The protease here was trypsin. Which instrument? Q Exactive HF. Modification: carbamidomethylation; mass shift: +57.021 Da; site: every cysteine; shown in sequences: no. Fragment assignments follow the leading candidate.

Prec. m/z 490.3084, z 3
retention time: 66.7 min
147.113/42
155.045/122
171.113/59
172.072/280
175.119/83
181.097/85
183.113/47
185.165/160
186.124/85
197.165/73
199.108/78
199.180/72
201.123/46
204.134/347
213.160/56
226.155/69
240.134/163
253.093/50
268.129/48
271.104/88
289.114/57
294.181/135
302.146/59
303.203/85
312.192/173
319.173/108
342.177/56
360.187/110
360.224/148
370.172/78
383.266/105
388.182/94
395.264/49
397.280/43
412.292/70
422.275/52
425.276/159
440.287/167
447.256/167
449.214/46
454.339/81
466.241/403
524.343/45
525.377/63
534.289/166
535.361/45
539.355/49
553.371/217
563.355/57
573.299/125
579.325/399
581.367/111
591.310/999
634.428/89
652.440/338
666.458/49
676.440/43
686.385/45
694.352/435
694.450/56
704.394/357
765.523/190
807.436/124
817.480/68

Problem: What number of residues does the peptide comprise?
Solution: Peptide length = 15 residues.

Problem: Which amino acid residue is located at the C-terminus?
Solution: Lysine, K.

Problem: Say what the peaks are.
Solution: y1+ (147.11); y2+ (204.13); y3+ (303.20); y4+ (360.22); y5+ (447.26); y6+ (534.29); y7+ (591.31); y8+ (704.39); y9+ (817.48); b2+ (213.16); b5+ (539.36); b6+ (652.44); b7+ (765.52); b7++ (383.27); y2-H2O+ (186.12); y7-H2O+ (573.30); y8-H2O+ (686.39); b6-H2O+ (634.43); a2+ (185.17); internal IG (171.11); internal PT-H2O (181.10); internal PT (199.11); internal KP (226.16); internal GSSG (289.11); internal PTI-H2O (294.18); internal PTI (312.19); internal ILIG (397.28); internal PTIL (425.28); internal IKPT (440.29)

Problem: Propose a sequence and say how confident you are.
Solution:
  VIKPTILIGSSGVGK (99%)
Looks chimeric with: GNLDIFSGR [z=2] - b2+ (172.07); y1+ (175.12); y3+ (319.17); y4+ (466.24); y5+ (579.33); y6+ (694.35); y7+ (807.44)